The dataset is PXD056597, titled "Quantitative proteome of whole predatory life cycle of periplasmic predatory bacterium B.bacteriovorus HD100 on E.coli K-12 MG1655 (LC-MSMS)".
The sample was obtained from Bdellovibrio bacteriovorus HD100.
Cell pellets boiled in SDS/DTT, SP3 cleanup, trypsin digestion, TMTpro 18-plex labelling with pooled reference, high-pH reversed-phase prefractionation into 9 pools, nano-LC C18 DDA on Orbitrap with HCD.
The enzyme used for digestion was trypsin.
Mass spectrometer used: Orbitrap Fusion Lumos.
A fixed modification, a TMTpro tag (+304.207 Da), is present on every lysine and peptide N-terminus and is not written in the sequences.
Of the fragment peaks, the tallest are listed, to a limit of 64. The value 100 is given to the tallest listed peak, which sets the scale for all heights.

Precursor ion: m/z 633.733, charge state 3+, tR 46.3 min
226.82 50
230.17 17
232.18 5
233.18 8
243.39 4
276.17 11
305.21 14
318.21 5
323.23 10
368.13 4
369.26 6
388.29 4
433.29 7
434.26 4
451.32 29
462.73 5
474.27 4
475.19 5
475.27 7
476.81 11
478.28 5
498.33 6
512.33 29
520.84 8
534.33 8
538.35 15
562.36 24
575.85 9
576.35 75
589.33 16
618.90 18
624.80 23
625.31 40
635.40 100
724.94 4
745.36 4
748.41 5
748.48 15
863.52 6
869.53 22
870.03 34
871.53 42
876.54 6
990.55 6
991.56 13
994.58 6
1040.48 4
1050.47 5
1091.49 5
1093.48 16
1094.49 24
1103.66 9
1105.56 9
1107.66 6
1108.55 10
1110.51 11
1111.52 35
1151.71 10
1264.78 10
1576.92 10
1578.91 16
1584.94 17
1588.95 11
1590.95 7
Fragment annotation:
m/z 451.32: y1 +K
m/z 538.35: y2 +S
m/z 635.40: y3 +P
m/z 318.21: y3²⁺
m/z 748.48: y4 +L
m/z 876.54: y5 +Q
m/z 369.26: b1²⁺ +K
m/z 433.29: b2²⁺ +Q
m/z 476.81: b3²⁺ +S
m/z 512.33: b4²⁺ +A
m/z 1151.71: b5 +Q
m/z 576.35: b5²⁺
m/z 1264.78: b6 +L
m/z 724.94: b8²⁺ +PS
m/z 305.21: cleaved tag
Potential peptides:
- KQSAQLPSK [0.99]
Molecular formula: C66[13C]21H150N16[15N]6O23 | Calculated monoisotopic mass: 1898.1771 Da | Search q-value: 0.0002 | Protein's organism: Bdellovibrio bacteriovorus | Precursor neutral mass: 1898.177 Da | Order taken from the database: none